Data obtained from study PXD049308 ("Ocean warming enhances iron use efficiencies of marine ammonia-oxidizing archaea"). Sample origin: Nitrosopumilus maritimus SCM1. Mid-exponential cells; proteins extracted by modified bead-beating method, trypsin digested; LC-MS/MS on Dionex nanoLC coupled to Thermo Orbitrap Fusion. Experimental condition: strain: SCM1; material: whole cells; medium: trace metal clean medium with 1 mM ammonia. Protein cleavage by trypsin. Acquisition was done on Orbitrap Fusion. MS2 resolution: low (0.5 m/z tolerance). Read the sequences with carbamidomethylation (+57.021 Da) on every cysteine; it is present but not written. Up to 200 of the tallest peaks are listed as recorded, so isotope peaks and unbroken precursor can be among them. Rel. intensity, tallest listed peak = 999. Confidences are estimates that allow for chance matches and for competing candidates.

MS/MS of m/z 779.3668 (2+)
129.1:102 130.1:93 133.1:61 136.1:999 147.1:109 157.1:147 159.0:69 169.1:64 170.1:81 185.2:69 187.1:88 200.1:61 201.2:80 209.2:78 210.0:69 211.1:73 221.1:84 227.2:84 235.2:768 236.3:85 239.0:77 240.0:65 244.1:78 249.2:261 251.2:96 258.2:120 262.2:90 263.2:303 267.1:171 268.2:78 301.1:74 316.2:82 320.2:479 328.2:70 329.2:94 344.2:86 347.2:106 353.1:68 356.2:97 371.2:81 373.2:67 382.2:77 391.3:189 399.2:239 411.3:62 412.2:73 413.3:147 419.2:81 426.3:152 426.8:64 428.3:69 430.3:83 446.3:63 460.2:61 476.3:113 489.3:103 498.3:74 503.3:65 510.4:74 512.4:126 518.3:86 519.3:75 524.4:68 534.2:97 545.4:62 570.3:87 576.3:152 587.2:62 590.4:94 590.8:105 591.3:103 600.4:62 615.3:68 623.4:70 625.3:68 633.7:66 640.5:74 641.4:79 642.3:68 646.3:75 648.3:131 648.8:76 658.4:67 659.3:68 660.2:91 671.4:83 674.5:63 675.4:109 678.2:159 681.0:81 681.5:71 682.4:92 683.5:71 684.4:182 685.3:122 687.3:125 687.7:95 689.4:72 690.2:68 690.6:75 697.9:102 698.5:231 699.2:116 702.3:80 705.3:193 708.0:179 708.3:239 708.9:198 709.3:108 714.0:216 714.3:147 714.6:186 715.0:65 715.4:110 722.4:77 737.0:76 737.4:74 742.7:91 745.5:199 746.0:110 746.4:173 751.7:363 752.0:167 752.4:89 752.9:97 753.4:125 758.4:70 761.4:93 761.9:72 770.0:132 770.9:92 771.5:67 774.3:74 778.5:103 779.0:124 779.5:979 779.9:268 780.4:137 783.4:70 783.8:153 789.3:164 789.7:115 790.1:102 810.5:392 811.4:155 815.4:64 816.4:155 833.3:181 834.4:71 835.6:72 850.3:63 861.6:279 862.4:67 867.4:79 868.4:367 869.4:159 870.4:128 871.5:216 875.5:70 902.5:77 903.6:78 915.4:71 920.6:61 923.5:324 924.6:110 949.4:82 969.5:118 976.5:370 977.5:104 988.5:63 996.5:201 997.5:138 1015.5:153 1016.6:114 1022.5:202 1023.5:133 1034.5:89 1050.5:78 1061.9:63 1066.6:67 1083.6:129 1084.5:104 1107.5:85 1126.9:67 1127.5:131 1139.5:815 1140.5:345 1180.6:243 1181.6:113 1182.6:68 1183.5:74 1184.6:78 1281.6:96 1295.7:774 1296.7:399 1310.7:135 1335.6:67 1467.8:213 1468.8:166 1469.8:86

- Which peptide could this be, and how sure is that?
  #1 YVGVYDYGELHDK (99%)

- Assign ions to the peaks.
  - y1-H2O, 129.1
- y1, 147.1
- a2, 235.2
- y2, 262.2
- b2, 263.2
- b3, 320.2
- y3-NH3, 382.2
- a4, 391.3
- y3, 399.2
- b4, 419.2
- y4, 512.4
- y9^2, 570.3
- y5-H2O, 623.4
- y5, 641.4
- y6, 698.5
- y7, 861.6
- y7+i, 862.4
- y8, 976.5
- y8+i, 977.5
- y9, 1139.5
- y9+i, 1140.5
- y11, 1295.7